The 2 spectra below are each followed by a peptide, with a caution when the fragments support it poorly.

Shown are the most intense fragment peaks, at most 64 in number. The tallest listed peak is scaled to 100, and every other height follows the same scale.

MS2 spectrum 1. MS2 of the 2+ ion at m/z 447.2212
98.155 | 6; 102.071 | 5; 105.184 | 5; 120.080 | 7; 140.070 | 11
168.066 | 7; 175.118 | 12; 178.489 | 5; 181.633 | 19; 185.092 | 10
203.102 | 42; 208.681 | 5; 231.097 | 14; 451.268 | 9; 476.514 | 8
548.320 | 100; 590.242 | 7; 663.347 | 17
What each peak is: 175.12 y1, 451.27 y3, 548.32 y4, 663.35 y5, 231.10 b2, 203.10 a2
Candidate: TEDPYLR
Confidence in the match: toss-up
Close rivals: TEDPYIR, toss-up
I/L variants: identical fragment masses.

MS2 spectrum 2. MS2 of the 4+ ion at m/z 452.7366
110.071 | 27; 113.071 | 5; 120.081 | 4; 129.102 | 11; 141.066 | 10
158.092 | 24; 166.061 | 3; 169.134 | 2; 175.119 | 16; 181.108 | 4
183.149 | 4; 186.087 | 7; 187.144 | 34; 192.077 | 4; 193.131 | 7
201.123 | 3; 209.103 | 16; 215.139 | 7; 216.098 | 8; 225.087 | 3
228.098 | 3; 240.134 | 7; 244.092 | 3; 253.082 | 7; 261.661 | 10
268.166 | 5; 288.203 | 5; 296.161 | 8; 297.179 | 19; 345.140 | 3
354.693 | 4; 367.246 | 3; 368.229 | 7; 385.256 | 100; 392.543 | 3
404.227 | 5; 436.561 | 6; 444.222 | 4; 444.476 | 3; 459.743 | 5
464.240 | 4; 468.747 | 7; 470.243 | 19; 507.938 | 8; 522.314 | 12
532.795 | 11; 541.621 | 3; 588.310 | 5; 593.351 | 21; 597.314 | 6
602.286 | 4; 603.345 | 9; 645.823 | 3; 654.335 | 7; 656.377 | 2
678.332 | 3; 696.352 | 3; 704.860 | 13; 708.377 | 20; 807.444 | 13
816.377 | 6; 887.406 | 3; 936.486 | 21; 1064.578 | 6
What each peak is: 175.12 y1, 288.20 y2, 385.26 y3, 193.13 y3^2, 522.31 y4, 261.66 y4^2, 593.35 y5, 297.18 y5^2, 708.38 y6, 354.69 y6^2, 807.44 y7, 404.23 y7^2, 936.49 y8, 468.75 y8^2, 1064.58 y9, 532.80 y9^2, 597.31 y10^2, 654.34 y11^2, 436.56 y11^3, 704.86 y12^2, 470.24 y12^3, 507.94 y13^3, 541.62 y14^3, 186.09 b2, 367.25 y3-18, 368.23 y3-17, 459.74 y8-18^2, 588.31 y10-18^2, 645.82 y11-17^2, 696.35 y12-17^2, 158.09 a2, 181.11 internal AH-28, 187.14 internal TL-28, 209.10 internal AH, 215.14 internal TL, 216.10 internal TN, 244.09 internal NE, 345.14 internal TNE, 110.07 imm. H
Candidate: NATLTNEKEVDAHPIR
Confidence in the match: toss-up
Close rivals: NATLTNEKEVDAHPLR, toss-up
I/L variants: identical fragment masses.

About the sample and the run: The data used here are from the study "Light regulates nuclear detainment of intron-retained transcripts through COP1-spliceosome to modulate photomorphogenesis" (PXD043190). Source organism: Arabidopsis thaliana. The sample: genotype: DCS2 overexpression (YFP tag); treatment: immunoprecipitation bait DCS2 (YFP tag). Digested with trypsin. The measurements used Orbitrap Fusion as the mass spectrometer and HCD for fragmentation.